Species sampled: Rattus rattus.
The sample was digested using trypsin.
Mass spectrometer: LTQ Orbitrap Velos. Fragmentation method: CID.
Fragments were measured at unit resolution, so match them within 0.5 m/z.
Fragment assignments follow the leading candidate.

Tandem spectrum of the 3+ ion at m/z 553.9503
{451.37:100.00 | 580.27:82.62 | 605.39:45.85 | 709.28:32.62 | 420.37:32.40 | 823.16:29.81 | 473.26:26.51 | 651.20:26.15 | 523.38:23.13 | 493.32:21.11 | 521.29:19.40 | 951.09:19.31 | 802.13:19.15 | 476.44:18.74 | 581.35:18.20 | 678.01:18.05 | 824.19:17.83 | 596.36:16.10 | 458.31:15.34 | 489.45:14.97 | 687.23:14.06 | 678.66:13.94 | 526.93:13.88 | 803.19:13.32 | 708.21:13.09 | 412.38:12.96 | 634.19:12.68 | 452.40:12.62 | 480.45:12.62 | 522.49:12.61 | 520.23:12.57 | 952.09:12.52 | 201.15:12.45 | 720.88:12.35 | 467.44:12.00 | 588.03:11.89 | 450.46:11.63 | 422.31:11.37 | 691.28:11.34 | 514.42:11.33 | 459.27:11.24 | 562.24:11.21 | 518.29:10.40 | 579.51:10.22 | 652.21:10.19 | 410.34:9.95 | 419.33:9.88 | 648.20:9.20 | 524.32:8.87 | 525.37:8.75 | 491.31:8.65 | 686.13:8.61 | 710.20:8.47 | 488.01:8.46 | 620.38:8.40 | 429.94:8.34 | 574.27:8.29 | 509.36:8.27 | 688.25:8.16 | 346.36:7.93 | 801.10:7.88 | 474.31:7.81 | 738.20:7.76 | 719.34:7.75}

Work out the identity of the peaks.
451.37  y1 +K[iTRAQ8plex]
412.38  y4²⁺ +DEQ
580.27  b2 +[iTRAQ8plex]-QM[Oxidation]
419.33  b4²⁺ +QE
605.39  b7²⁺ +DEQ
562.24  y2-NH3 or b2-H2O
691.28  y3-NH3 or b3-NH3
708.21  y3 or b3
452.40  y1+i
581.35  b2+i

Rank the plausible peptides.
[iTRAQ8plex]-QM[Oxidation]QEDEQK[iTRAQ8plex], confident

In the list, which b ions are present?
b2, b4 and b7.